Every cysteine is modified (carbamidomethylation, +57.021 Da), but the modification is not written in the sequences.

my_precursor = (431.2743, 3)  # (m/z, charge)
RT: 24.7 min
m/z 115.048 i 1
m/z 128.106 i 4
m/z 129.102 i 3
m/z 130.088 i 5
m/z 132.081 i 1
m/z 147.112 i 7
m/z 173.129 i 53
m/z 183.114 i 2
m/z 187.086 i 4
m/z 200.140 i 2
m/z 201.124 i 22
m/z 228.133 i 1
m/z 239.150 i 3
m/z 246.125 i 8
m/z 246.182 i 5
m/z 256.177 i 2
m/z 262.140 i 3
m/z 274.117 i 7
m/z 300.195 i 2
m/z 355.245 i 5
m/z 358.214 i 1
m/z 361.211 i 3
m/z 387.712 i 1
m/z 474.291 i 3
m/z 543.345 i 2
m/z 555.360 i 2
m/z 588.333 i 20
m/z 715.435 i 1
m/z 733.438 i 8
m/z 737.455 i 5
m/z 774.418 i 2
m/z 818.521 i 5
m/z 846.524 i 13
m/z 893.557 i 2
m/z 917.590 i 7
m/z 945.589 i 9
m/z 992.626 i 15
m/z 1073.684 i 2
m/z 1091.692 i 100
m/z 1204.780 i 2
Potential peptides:
* SIVVRPPPSLVK (99%)
Formula: C60H106N16O15
Monoisotopic mass: 1290.8024 Da
Error: -1.0 ppm
Matched intensity: 74%
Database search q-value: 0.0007
Protein: Large ribosomal subunit protein uL29c (LOC101509421, A0A1S2YFK9)
Protein positions: 140-151
Species: Cicer arietinum
Neutral mass: 1290.801 Da
Stretches of unproven order: S9-L10
Explained peaks: 129.102 is y1-H2O | 130.088 is y1-NH3 | 147.112 is y1 | 173.129 is a2 | 183.114 is b2-H2O | 201.124 is b2 | 246.182 is y2 | 256.177 is int VR | 300.195 is b3 | 355.245 is int VVR | 543.345 is y5 | 555.360 is b5 | 737.455 is y7 | 818.521 is a8 | 846.524 is b8 | 893.557 is y8 | 992.626 is y9 | 1073.684 is y10-H2O | 1091.692 is y10 | 1204.780 is y11

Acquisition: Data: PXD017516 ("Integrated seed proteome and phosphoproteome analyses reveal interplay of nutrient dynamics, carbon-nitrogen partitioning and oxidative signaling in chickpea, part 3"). The origin of the sample is Cicer arietinum. Proteins were cut into peptides with trypsin. The data come from TripleTOF 6600.